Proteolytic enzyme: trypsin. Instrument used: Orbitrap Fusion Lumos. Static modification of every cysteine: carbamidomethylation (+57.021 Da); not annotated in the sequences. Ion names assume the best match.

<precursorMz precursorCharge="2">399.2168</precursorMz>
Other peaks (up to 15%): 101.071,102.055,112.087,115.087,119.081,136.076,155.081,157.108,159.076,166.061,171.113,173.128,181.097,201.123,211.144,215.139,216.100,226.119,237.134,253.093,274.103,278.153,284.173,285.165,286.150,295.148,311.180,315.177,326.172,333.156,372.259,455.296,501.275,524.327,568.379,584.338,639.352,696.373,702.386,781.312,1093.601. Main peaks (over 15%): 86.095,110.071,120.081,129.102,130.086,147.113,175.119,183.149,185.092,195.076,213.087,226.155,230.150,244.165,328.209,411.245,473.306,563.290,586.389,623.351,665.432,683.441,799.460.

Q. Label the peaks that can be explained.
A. 86.10 -> immonium L/I, 110.07 -> immonium H, 112.09 -> immonium R-17, 157.11 -> y1-18, 159.08 -> b2, 175.12 -> y1, 274.10 -> b3, 295.15 -> y2-17, 311.18 -> y5-18^2, 411.25 -> y3, 524.33 -> y4, 639.35 -> y5, 696.37 -> y6

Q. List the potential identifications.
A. TGDIVHR (confidence 99%)
Probable co-eluting peptide: DPLTKPK, charge 2, m/z 399.74; its peaks: 147.11 -> y1, 213.09 -> b2, 244.17 -> y2, 326.17 -> b3, 372.26 -> y3, 473.31 -> y4, 586.39 -> y5, 683.44 -> y6